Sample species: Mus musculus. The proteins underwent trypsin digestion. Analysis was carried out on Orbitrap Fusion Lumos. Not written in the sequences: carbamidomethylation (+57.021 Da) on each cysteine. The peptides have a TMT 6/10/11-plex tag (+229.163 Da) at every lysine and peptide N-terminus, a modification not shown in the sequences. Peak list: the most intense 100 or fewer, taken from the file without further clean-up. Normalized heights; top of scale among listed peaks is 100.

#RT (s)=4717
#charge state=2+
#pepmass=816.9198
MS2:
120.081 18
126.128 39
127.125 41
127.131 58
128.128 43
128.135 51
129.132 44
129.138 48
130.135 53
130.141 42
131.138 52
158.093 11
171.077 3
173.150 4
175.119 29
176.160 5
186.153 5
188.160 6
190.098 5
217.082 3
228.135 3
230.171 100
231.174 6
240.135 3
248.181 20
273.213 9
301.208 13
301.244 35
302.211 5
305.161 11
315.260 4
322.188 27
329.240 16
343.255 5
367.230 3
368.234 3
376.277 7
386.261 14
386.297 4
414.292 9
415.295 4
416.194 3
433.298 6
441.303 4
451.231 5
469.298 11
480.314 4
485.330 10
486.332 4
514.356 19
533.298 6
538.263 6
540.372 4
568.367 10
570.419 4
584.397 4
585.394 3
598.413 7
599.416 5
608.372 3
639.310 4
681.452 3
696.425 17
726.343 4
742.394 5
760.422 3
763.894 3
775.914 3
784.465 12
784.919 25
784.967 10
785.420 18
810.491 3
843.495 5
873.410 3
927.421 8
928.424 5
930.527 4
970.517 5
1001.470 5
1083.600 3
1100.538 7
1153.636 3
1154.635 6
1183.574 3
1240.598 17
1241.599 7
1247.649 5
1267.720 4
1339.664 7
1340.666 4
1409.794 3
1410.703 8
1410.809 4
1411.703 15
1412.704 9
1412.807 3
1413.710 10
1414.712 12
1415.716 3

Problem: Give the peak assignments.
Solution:
175.119 → y1
322.188 → y2
451.231 → y3
538.263 → y4
639.310 → y5
726.343 → y6
873.410 → y7
1001.470 → y8
1100.538 → y9
329.240 → b1
386.261 → b2
533.298 → b3
760.422 → b5
158.093 → y1-NH3
305.161 → y2-NH3
1183.574 → y10-CH4SO
1240.598 → y11-CH4SO
469.298 → b3-CH4SO
568.367 → b4-CH4SO
696.425 → b5-CH4SO
843.495 → b6-CH4SO
930.527 → b7-CH4SO
1247.649 → b10-CH4SO
301.244 → a1
784.919 → precursor-CH4SO(2+)
120.081 → F immonium
230.171 → whole tag
126.128 → reporter ion
127.125 → reporter ion
127.131 → reporter ion
128.128 → reporter ion
128.135 → reporter ion
129.132 → reporter ion
129.138 → reporter ion
130.135 → reporter ion
130.141 → reporter ion
131.138 → reporter ion
231.174 → whole tag iso1
785.420 → precursor-CH4SO(2+) iso1
1241.599 → y11-CH4SO iso1

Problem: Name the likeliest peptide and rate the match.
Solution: VGM(+15.99)VQFSTSEFR
Reliability: high

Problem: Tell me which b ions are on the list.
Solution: b1, b2, b3 and b5.

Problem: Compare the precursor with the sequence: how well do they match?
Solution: We calculate m/z 816.9163, so the error is +4.3 ppm.

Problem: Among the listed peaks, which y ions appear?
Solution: y1, y2, y3, y4, y5, y6, y7, y8 and y9.